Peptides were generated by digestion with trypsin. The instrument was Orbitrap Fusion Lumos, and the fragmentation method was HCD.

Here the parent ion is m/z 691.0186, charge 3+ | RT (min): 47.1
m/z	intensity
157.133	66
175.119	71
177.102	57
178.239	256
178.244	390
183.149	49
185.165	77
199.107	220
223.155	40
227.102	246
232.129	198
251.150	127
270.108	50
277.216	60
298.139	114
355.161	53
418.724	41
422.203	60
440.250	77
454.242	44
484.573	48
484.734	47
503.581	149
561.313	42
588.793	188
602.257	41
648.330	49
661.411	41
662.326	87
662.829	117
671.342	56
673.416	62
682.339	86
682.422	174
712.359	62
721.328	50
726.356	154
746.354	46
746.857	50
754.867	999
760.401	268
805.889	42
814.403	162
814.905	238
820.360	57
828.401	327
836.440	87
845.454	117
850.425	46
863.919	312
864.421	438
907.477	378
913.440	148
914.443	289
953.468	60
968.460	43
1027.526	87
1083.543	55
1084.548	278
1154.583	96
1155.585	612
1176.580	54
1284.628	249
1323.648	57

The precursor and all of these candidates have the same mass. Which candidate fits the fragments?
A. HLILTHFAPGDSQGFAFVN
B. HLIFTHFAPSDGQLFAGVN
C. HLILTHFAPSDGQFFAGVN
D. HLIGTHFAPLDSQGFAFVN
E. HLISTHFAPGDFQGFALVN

Answer: E

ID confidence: 0.99
Assigned peaks:
  223.16 a2
  232.13 y2
  251.15 b2
  270.11 internal PGD
  418.72 b7^2+
  454.24 b8^2+
  588.79 b11^2+
  602.26 internal PGDFQG
  662.33 b12^2+
  662.83 b12^2+ 13C
  726.36 b13^2+
  746.35 b14-NH3^2+
  746.86 b14-NH3^2+ 13C
  754.87 b14^2+
  828.40 b15^2+
  836.44 b7
  863.92 b16^2+
  864.42 b16^2+ 13C
  907.48 b8
  1176.58 b11
  1323.65 b12